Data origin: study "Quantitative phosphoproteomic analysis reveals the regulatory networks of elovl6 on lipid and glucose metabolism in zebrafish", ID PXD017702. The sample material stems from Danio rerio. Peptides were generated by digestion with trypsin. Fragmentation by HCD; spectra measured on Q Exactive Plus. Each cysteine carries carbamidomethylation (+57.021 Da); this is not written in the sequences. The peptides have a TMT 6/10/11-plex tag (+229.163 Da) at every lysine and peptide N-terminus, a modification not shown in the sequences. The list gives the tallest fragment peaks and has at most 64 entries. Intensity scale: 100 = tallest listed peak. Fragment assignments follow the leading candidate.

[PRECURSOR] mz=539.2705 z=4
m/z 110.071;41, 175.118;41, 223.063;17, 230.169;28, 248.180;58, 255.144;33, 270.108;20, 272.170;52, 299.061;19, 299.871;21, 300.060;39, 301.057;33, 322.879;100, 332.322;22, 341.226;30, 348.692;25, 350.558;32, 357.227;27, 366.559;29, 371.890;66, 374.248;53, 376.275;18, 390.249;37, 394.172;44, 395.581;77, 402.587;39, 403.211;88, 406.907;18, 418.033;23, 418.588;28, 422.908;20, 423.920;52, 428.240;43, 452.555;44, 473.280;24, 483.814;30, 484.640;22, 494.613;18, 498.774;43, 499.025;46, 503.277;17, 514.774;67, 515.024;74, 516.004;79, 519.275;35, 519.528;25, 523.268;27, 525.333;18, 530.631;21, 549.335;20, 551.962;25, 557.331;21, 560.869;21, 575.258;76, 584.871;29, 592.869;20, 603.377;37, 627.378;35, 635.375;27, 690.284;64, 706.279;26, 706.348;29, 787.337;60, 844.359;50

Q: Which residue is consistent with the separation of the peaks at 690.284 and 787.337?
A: Here the gap is 97.053, a match for proline (P) with its residue mass of 97.053.

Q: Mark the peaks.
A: {"175.118": "y1+", "272.170": "y2+", "403.211": "y3+", "575.258": "y5+", "690.284": "y6+", "787.337": "y7+", "394.172": "y7++", "844.359": "y8+", "299.871": "b4+++", "255.144": "y2-NH3+", "483.814": "b5-H3PO4++", "557.331": "b6-H3PO4++", "635.375": "b8-H3PO4++", "514.774": "prec-H3PO4++++", "523.268": "prec-CH4SO++++", "270.108": "internal GPD", "230.169": "whole tag", "515.024": "prec-H3PO4++++ 13C"}

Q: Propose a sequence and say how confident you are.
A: KRPGS(+79.97)M(+15.99)VGPDGDMPR
Certainty: 99%
Other contenders: nothing close

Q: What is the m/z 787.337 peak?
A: The signal at m/z 787.337 corresponds to y7+, namely the last 7 residues (PDGDMPR), charge 1+.

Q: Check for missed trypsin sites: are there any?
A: 1 skipped, after K1.

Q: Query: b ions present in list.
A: b4.